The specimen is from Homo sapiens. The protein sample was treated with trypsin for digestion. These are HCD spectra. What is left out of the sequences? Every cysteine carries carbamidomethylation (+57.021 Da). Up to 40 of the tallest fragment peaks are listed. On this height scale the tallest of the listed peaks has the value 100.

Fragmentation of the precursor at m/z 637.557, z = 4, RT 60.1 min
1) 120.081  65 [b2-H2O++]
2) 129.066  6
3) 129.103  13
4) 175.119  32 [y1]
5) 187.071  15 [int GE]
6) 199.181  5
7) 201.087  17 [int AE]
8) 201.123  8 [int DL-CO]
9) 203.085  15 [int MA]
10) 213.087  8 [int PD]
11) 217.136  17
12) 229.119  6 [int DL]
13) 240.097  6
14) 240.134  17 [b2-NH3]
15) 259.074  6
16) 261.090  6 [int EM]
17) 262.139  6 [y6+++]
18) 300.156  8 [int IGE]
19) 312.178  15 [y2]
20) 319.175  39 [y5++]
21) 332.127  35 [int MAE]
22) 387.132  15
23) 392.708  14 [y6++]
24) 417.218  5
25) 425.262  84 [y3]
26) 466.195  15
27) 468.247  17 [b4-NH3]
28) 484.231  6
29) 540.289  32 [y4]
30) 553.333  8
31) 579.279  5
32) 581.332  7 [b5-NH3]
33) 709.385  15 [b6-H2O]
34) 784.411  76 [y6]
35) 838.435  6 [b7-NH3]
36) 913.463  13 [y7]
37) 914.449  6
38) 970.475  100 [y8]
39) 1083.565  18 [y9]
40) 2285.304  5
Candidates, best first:
* QKDLLEQM[Oxidation]MAEMIGEFPDLHR (confidence 35%)
* QKDLLEQMM[Oxidation]AEMIGEFPDLHR (confidence 30%)
* QKDLLEQMMAEM[Oxidation]IGEFPDLHR (confidence 25%)
Positional isomers that this scan does not fully resolve.
Protein: TraB domain-containing protein (TRABD, Q9H4I3)
Position in protein: 233-253
Protein's organism: Homo sapiens
Measured neutral mass: 2546.199 Da